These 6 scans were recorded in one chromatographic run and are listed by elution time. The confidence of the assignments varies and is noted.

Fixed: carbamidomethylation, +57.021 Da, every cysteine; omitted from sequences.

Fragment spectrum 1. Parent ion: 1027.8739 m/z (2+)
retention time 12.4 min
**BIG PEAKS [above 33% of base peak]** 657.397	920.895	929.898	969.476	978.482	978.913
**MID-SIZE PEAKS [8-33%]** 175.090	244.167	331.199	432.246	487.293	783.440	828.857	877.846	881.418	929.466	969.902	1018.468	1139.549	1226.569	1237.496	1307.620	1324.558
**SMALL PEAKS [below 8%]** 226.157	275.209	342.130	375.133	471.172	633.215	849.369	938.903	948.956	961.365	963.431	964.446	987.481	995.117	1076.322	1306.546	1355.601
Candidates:
1) AMGDEESGDS[+79.9663]DGS[+79.9663]PKTSPK [85%]
2) AMGDEES[+79.9663]GDSDGS[+79.9663]PKTSPK [15%]
Intensity explained: 23% | Taxon: Mus musculus
Assignments (best match): 175.090 [a2]; 226.157 [y2-18]; 244.167 [y2]; 331.199 [y3]; 375.133 [b4]; 432.246 [y4]; 657.397 [y6]; 783.440 [y8-98]; 877.846 [y17-98^2]; 881.418 [y8]; 1324.558 [y13-98]

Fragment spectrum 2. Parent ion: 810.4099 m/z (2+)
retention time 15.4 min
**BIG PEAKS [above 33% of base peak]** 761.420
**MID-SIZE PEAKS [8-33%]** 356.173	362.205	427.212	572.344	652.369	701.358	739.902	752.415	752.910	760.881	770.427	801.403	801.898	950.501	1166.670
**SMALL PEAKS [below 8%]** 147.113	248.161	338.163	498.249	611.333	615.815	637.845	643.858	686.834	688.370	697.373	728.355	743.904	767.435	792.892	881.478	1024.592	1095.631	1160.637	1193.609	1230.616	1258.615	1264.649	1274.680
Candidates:
1) AFHAALRNS[+79.9663]PINTK [99%]
Intensity explained: 78% | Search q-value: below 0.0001 | Taxon: Mus musculus
Assignments: 147.113 [y1]; 248.161 [y2]; 338.163 [b3-18]; 356.173 [b3]; 362.205 [y3]; 427.212 [b4]; 498.249 [b5]; 572.344 [y5]; 611.333 [b6]; 637.845 [b12-98^2]; 652.369 [y12-98^2]; 686.834 [b12^2]; 688.370 [b13-98^2]; 701.358 [y12^2]; 728.355 [b13-18^2]; 761.420 [precursor-98^2]; 767.435 [b7]; 801.403 [precursor-18^2]; 801.898 [precursor-17^2]; 881.478 [b8]; 950.501 [b9-98]; 1024.592 [y9-98]; 1095.631 [y10-98]; 1160.637 [b11-98]; 1166.670 [y11-98]; 1193.609 [y10]; 1230.616 [a11]; 1258.615 [b11]; 1264.649 [y11]; 1274.680 [b12-98]

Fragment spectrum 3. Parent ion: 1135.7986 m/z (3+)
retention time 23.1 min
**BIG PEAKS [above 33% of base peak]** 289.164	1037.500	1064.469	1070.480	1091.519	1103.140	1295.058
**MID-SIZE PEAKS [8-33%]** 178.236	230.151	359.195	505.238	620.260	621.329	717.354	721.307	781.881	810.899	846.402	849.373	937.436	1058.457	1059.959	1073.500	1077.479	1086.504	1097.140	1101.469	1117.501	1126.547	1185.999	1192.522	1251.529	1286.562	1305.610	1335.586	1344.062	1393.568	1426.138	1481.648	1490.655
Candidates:
1) TKEYVSNDAT[+79.9663]QS[+79.9663]DDEEKLQSQQTDTDGGR [95%]
Intensity explained: 59% | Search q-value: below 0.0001 | Taxon: Mus musculus
Assignments: 230.151 [b2]; 289.164 [y3]; 359.195 [b3]; 505.238 [y5]; 620.260 [y6]; 621.329 [b5]; 717.354 [y13^2]; 721.307 [y7]; 781.881 [y14^2]; 846.402 [y15^2]; 849.373 [y8]; 937.436 [b8]; 1058.457 [b18-98^2]; 1059.959 [y19-98^2]; 1064.469 [y10]; 1091.519 [b10-98]; 1103.140 [precursor-98^3]; 1185.999 [y21-98^2]; 1192.522 [y11]; 1305.610 [y12]; 1344.062 [y24-98^2]; 1393.568 [b23^2]

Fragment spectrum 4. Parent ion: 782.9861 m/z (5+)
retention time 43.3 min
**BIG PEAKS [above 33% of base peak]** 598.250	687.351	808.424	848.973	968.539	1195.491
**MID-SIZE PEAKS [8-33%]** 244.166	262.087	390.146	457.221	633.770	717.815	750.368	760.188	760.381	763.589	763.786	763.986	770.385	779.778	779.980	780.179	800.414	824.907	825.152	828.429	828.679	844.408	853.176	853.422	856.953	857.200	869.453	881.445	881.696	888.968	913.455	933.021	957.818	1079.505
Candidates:
1) M[+15.9949]NQLLSRT[+79.9663]PALS[+79.9663]PQRPLTTQQPQSGTLKEPDSSK [15%]
2) M[+15.9949]NQLLS[+79.9663]RTPALS[+79.9663]PQRPLTTQQPQSGTLKEPDSSK [10%]
Assignments (best match): 262.087 [b2]; 390.146 [b3]; 687.351 [y13^2]; 808.424 [y22^3]; 957.818 [y26^3]

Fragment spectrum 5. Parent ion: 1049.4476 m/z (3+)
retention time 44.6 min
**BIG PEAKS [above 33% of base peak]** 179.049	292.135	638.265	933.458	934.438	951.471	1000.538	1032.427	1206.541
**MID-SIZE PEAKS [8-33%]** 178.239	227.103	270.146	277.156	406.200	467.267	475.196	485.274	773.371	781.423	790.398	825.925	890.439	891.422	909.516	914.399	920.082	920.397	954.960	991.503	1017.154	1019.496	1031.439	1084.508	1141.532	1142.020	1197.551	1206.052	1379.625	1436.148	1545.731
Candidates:
1) KSPATPQAKPDGAAGMAAEEEEDEYS[+79.9663]GGLC [90%]
Intensity explained: 37% | Taxon: Mus musculus
Assignments: 179.049 [y1]; 270.146 [PAT internal]; 292.135 [y2]; 467.267 [b5-18]; 475.196 [y5-98]; 485.274 [b5]; 638.265 [y6-98]; 781.423 [b8]; 790.398 [b17^2]; 825.925 [b18^2]; 890.439 [b19^2]; 909.516 [b9]; 954.960 [b20^2]; 1019.496 [b21^2]; 1141.532 [b23^2]; 1206.052 [b24^2]

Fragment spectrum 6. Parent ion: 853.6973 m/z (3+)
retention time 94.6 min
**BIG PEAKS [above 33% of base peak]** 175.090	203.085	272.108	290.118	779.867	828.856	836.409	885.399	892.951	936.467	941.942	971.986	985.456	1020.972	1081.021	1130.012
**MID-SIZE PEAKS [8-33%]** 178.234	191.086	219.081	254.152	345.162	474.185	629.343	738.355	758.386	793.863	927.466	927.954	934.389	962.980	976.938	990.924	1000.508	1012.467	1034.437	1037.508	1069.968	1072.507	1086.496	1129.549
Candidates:
1) AMSMASILT[+79.9663]NTMEELEES[+79.9663]RQK [75%]
2) AMSMASILTNT[+79.9663]MEELEES[+79.9663]RQK [20%]
Taxon: Mus musculus
Assignments (best match): 175.090 [a2]; 191.086 [MS-28 internal]; 203.085 [b2]; 219.081 [MS internal]; 272.108 [b3-18]; 290.118 [b3]; 474.185 [b5-18]; 629.343 [y5-98]; 738.355 [y12-98^2]; 758.386 [y6-98]; 828.856 [y13-98^2]; 885.399 [y14-98^2]; 934.389 [y14^2]; 941.942 [y15-98^2]; 985.456 [y16-98^2]; 990.924 [y15^2]; 1000.508 [y8-98]; 1020.972 [y17-98^2]; 1034.437 [y16^2]; 1069.968 [y17^2]; 1086.496 [y18-98^2]; 1129.549 [y9-98]; 1130.012 [y19-98^2]

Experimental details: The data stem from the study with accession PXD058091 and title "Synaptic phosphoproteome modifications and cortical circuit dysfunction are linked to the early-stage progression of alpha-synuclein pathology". Organism(s): Mus musculus. Recorded for this sample: strain: C57; material: sensorimotor cortex homogenate; treatment: alpha-synuclein preformed fibrils; time: 3 months post-injection; extract: phosphopeptide enrichment (PolyMAC). Protein cleavage by trypsin. MS instrument: Orbitrap Fusion Lumos | fragmentation: HCD.